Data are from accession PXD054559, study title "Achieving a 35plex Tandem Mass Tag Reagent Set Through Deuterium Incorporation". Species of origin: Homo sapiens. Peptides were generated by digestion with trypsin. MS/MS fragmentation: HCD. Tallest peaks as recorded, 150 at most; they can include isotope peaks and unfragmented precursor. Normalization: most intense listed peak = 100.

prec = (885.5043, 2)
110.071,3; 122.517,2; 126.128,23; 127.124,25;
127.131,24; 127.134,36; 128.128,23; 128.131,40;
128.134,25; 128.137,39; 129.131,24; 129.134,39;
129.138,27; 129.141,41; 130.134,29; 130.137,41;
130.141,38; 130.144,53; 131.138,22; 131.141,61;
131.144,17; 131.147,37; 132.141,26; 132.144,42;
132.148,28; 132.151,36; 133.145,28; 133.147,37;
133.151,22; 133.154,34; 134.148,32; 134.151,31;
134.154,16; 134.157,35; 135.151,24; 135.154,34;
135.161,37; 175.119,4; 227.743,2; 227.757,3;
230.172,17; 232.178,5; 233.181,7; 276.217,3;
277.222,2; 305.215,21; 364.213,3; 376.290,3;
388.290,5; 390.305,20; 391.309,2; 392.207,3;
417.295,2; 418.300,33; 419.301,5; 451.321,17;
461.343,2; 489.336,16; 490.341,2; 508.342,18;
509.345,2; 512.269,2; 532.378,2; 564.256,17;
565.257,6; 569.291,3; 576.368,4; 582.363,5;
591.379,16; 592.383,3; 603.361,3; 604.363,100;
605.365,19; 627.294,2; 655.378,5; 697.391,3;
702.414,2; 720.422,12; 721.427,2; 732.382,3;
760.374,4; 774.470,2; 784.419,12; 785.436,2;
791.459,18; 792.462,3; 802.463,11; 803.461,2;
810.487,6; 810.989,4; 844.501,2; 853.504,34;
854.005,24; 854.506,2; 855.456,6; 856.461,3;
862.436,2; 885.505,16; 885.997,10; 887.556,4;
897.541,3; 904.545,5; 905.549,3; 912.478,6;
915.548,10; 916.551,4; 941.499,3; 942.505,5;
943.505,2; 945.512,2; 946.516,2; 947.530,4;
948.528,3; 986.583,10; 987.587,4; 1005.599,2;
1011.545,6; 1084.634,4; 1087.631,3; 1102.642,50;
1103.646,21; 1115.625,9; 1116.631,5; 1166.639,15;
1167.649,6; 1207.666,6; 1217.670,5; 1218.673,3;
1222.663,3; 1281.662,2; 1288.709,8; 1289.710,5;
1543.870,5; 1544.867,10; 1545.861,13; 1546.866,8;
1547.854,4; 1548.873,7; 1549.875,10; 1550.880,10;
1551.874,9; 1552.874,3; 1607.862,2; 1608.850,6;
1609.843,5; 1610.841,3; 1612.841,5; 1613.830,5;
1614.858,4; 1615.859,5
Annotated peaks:
ion	m/z
y1 +K[+304.2071]	451.321
y2 +G	508.342
y3 +M[+15.9949]	655.378
y4 +E	784.419
y5 +A	855.456
y8 +PTL	1166.639
y9 +D	1281.662
b1 +[+304.2071]-I	418.300
b2 +A	489.336
b3 +D	604.363
b5 +PT	802.463
b6 +L	915.548
b7 +A	986.583
b8 +E	1115.625
y3-CH4SO	591.379
y4-CH4SO	720.422
y5-CH4SO	791.459
y6-CH4SO	904.545
y8-CH4SO	1102.642
y9-CH4SO	1217.670
y10-CH4SO	1288.709
b6-H2O	897.541
a1	390.305
a2	461.343
a3	576.368
a5	774.470
a6	887.556
a8	1087.631
p-CH4SO++	853.504
p++	885.505
internal PTLAE	512.269
whole tag	305.215
reporter	126.128
reporter	127.124
reporter	127.131
reporter	127.134
reporter	128.128
reporter	128.131
reporter	128.134
reporter	128.137
reporter	129.131
reporter	129.134
reporter	129.138
reporter	129.141
reporter	130.134
reporter	130.137
reporter	130.141
reporter	130.144
reporter	131.138
reporter	131.141
reporter	131.144
reporter	131.147
reporter	132.141
reporter	132.144
reporter	132.148
reporter	132.151
reporter	133.145
reporter	133.147
reporter	133.151
reporter	133.154
reporter	134.148
reporter	134.151
reporter	134.154
reporter	134.157
reporter	135.151
reporter	135.154
reporter	135.161
a1 M+1	391.309
b1 M+1	419.301
b2 M+1	490.341
y2 M+1	509.345
y3-CH4SO M+1	592.383
b3 M+1	605.365
y4-CH4SO M+1	721.427
y5-CH4SO M+1	792.462
b5 M+1	803.461
p-CH4SO++ M+1	854.005
p-CH4SO++ M+2	854.506
y5 M+1	856.461
y6-CH4SO M+1	905.549
b6 M+1	916.551
b7 M+1	987.587
y8-CH4SO M+1	1103.646
b8 M+1	1116.631
y8 M+1	1167.649
y9-CH4SO M+1	1218.673
y10-CH4SO M+1	1289.710
Possible peptides:
- [+304.2071]-IADPTLAEM[+15.9949]GK[+304.2071] [99%]
Elemental formula: C65[13C]14H134N14[15N]4O24S
Theoretical neutral mass: 1768.9890 Da
Mass error: +2.8 ppm
Share of listed intensity explained: 85%
Cleavages seen: 9 of 10
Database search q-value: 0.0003
Measured neutral mass: 1768.994 Da